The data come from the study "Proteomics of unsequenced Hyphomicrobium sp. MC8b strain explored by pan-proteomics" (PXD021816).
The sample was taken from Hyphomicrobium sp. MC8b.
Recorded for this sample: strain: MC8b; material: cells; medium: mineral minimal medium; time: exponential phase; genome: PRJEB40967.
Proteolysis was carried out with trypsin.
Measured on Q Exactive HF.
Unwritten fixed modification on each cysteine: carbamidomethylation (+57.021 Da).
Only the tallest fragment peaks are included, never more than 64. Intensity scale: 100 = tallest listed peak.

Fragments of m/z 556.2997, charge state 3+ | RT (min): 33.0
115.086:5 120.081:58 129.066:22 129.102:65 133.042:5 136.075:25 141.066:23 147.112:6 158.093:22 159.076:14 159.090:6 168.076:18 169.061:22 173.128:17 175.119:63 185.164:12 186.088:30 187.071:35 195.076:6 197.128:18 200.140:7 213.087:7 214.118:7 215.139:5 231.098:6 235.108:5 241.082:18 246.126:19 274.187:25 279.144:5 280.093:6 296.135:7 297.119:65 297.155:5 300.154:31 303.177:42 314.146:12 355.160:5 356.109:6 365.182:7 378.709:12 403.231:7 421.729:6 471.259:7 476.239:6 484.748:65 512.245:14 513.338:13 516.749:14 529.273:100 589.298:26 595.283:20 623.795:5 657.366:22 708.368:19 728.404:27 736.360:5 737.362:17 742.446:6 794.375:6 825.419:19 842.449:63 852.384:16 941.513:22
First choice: QGQIGELVNAKPEQR
Match confidence: very strong, 99%
Modified residues: none | Molecular formula: C70H119N23O24 | Intensity explained: 55% | Backbone bonds with an ion: 9 of 14 | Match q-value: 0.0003 | Stretches of unproven order: Q1-G2, I4-L7, P12-E13
Assignments:
ion	m/z
a2+	158.093
GE-CO internal	159.076
b2-H2O+	168.076
b2-NH3+	169.061
y1+	175.119
b2+	186.088
GE internal	187.071
AK internal	200.140
VN internal	214.118
b3-H2O+	296.135
b3-NH3+	297.119
IGE internal	300.154
y2+	303.177
b3+	314.146
PEQ internal	355.160
y7++	421.729
y8++	471.259
y4-NH3+	512.245
y4+	529.273
b6-H2O+	595.283
y5+	657.366
b7-H2O+	708.368
y6+	728.404
y7-NH3+	825.419
y7+	842.449
y8+	941.513